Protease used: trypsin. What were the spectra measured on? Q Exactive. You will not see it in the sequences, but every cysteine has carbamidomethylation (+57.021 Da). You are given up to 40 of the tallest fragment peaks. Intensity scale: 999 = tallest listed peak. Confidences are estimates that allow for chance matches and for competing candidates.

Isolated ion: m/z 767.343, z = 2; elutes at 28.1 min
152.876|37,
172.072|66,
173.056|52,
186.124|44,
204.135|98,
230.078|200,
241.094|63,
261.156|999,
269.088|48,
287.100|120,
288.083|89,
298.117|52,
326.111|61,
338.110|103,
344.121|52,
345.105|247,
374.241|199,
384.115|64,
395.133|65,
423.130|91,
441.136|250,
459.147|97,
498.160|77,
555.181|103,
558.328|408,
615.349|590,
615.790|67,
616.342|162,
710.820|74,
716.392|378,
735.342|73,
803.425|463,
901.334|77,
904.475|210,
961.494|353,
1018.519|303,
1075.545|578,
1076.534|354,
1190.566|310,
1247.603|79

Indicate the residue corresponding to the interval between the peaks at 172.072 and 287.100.
The peaks are 115.028 apart, matching asparagine (N) with deamidation with residue mass 115.027.

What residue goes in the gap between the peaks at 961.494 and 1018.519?
The peaks are 57.025 apart, matching glycine (G) with residue mass 57.021.

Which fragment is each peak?
204.135: y2 +GK | 261.156: y3 +G | 374.241: y4 +L | 558.328: y6 +PS | 615.349: y7 +G | 716.392: y8 +T | 803.425: y9 +S | 904.475: y10 +T | 961.494: y11 +G | 1018.519: y12 +G | 1075.545: y13 +G | 1190.566: y14 +D | 1247.603: y15 +G | 172.072: b3 +GGG | 287.100: b4 +N(+0.98) | 344.121: b5 +G | 459.147: b6 +D | 186.124: y2-H2O | 615.790: y15-NH3 2+ | 269.088: b4-H2O | 326.111: b5-H2O | 441.136: b6-H2O | 498.160: b7-H2O | 555.181: b8-H2O | 901.334: b12-H2O | 173.056: internal-GN(+0.98) | 230.078: internal-GGN(+0.98) | 288.083: internal-N(+0.98)GD | 345.105: internal-GN(+0.98)GD

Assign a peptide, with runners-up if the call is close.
{"GGGN(+0.98)GDGGGTSTGPSLGGK": 0.95}

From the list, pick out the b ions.
b3, b4, b5 and b6.

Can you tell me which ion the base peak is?
m/z 261.156, ion y3, the last 3 residues (GGK), charge 1+.

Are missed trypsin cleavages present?
No, none.

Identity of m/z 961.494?
m/z 961.494 is due to y11, that is, the last 11 residues (GTSTGPSLGGK), charge 1+.